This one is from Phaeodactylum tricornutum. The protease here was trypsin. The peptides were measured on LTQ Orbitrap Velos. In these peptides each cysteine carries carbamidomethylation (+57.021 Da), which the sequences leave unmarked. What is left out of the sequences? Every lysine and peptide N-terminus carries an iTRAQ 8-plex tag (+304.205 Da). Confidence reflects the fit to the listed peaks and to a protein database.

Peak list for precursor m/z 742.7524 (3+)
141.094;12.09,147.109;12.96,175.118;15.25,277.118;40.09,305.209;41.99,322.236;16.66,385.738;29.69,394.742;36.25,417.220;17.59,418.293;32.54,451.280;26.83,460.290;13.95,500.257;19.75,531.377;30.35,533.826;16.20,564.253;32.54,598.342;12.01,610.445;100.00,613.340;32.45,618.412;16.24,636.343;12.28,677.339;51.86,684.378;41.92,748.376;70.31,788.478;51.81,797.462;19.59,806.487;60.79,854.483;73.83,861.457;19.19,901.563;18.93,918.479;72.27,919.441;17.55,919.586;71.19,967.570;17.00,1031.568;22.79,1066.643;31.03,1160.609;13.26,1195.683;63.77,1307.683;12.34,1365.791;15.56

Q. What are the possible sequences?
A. LLSSTIFELGLAIM(ox)QNR
Reliability: 99%
Also possible: none found

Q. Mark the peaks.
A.
m/z 175.12: y1
m/z 277.12: int. FE
m/z 417.22: y3
m/z 418.29: b1
m/z 500.26: y4-CH4SO
m/z 531.38: b2
m/z 564.25: y4
m/z 613.34: y5-CH4SO
m/z 618.41: b3
m/z 677.34: y5
m/z 684.38: y6-CH4SO
m/z 748.38: y6
m/z 788.48: b5-H2O
m/z 797.46: y7-CH4SO
m/z 806.49: b5
m/z 854.48: y8-CH4SO
m/z 861.46: y7
m/z 901.56: b6-H2O
m/z 918.48: y8
m/z 919.59: b6
m/z 967.57: y9-CH4SO
m/z 1031.57: y9
m/z 1066.64: b7
m/z 1160.61: y10
m/z 1195.68: b8
m/z 1307.68: y11
m/z 1365.79: b10

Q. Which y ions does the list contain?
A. y1, y3, y4, y5, y6, y7, y8, y9, y10 and y11.

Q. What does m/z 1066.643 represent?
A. Identity of m/z 1066.643: b7 - the first 7 residues (LLSSTIF), charge 1+.